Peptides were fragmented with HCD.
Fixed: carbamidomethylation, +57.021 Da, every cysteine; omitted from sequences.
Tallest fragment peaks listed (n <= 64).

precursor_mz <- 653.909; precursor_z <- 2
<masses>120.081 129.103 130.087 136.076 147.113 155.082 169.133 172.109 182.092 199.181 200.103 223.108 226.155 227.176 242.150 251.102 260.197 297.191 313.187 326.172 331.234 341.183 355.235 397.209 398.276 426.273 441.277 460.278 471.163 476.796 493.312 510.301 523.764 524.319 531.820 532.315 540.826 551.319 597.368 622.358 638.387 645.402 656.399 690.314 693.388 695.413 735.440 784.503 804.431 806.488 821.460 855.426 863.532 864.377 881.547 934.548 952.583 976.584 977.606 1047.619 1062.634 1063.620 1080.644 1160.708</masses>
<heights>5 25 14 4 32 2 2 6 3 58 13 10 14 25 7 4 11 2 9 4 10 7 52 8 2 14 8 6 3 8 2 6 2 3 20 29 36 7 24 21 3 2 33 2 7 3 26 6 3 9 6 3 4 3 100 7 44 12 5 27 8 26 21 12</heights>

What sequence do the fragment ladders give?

From precursor m/z 653.909 and charge 2+, the neutral mass comes to 1305.803 Da.

y series | from C-terminus | start H2O + H+ (19.018):
y1 147.113: +128.095 = K
y2 260.197: +113.084 = L/I
y3 331.234: +71.037 = A
y4 460.278: +129.044 = E
y6 656.399: +196.121 = a gap, perhaps P + V
y8 881.547: +225.148 = a gap, perhaps K + P
y9 952.583: +71.036 = A
y10 1080.644: +128.061 = Q
From the final y ion to the whole peptide (MH+): 226.17 = a mass that would fit L/I + L/I

Reading from the N-terminal end, the b series starts at a proton (1.007):
b2 227.176: +226.169 = a mass that would fit L/I + L/I
b3 355.235: +128.059 = Q
b4 426.273: +71.038 = A
b? 976.584: +550.311 = a gap that this step does not resolve
b? 1047.619: +71.035 = A
b? 1160.708: +113.089 = L/I
From the last b ion to the whole peptide (MH+ - H2O): 128.09 = K

That gives (226.169 Da)QA(225.148 Da)(196.121 Da)EALK; these steps do not settle the rest. Read L as L or I.

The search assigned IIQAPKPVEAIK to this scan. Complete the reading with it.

The gap of 226.169 is II, calculated 226.168.
The gap of 225.148 is PK, calculated 225.148.
The gap of 196.121 is PV, calculated 196.121.
Peptide mass: 1305.802 Da (calculated).

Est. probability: 99%
Identified fragments:
129.103 → y1-H2O
130.087 → y1-NH3
147.113 → y1
172.109 → internal QA-CO
199.181 → a2
200.103 → internal QA
226.155 → internal PK
227.176 → b2
242.150 → internal IQ
260.197 → y2
297.191 → internal APK
313.187 → internal IQA
326.172 → internal PVE
331.234 → y3
355.235 → b3
397.209 → internal PVEA
398.276 → a4
426.273 → b4
441.277 → y8²⁺
460.278 → y4
476.796 → y9²⁺
524.319 → b10²⁺
531.820 → y10-H2O²⁺
532.315 → y10-NH3²⁺
540.826 → y10²⁺
551.319 → internal PKPVE
597.368 → y11²⁺
622.358 → internal PKPVEA
638.387 → y6-H2O
645.402 → p-NH3²⁺
656.399 → y6
863.532 → y8-H2O
881.547 → y8
952.583 → y9
976.584 → b9
1047.619 → b10
1062.634 → y10-H2O
1063.620 → y10-NH3
1080.644 → y10
1160.708 → b11